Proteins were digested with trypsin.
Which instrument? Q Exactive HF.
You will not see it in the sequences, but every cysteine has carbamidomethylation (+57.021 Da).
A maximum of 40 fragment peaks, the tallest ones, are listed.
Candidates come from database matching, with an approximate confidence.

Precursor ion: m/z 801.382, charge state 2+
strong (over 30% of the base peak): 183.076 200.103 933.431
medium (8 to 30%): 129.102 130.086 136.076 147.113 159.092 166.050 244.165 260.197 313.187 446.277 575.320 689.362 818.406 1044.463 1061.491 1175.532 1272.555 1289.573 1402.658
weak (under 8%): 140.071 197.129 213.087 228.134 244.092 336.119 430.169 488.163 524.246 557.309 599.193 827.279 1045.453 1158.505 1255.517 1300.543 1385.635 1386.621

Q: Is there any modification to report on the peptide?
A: No, none.

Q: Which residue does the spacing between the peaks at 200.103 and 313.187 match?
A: The gap amounts to 113.084; the matching residue is leucine or isoleucine (L/I) at residue mass 113.084.

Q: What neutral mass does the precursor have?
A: The value is 1600.749 Da, the product of (m/z − 1.00728) and 2.

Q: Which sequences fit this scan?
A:
#1 AQLNNQDENEWLK 0.99

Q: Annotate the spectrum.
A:
147.113  y1
260.197  y2
446.277  y3
575.320  y4
689.362  y5
818.406  y6
933.431  y7
1061.491  y8
1175.532  y9
1289.573  y10
1402.658  y11
200.103  b2
313.187  b3
129.102  y1-H2O
130.086  y1-NH3
557.309  y4-H2O
1044.463  y8-NH3
1158.505  y9-NH3
1272.555  y10-NH3
1385.635  y11-NH3
183.076  b2-NH3
524.246  b5-NH3
228.134  int. LN
244.092  int. QD
430.169  int. NEW
488.163  int. DENE
159.092  immonium W